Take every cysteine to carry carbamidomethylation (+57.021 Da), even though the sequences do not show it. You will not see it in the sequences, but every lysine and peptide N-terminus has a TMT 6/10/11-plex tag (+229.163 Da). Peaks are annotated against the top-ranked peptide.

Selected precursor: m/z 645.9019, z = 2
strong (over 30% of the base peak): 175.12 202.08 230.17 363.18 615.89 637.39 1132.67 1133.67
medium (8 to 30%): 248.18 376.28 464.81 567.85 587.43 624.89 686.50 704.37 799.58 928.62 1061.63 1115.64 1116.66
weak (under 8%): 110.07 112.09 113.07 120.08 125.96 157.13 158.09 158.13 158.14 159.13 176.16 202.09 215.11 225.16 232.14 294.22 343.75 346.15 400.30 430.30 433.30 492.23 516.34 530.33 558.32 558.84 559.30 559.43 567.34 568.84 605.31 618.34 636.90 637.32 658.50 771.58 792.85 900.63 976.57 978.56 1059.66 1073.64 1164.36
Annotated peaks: 112.09 imm R-NH3 | 158.09 y1-NH3 | 175.12 y1 | 215.11 y2-NH3 | 230.17 tag ion | 232.14 y2 | 346.15 y3-NH3 | 363.18 y3 | 464.81 b4(2+) | 492.23 y4 | 530.33 b5(2+) | 558.84 b6(2+) | 559.43 a1 | 587.43 b1 | 605.31 y5 | 636.90 p-H2O(2+) | 637.39 p-NH3(2+) | 658.50 a2 | 686.50 b2 | 704.37 y6 | 771.58 a3 | 799.58 b3 | 900.63 a4 | 928.62 b4 | 1059.66 b5
Best candidate: KVIEMGR - 99%
Calculated monoisotopic mass: 1289.7895 Da | Error: -0.2 ppm | Bonds covered: 6 of 6 | Residues the ladder does not order: none

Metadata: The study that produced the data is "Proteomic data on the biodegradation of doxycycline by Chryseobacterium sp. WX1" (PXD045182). Sample organism: Chryseobacterium sp. P567. Experimental condition: strain: WX1; material: cells; time: 24 h; medium: doxycycline degradation medium. Protease used: trypsin. Mass spectrometer: Orbitrap Exploris 480. Fragmentation method: HCD.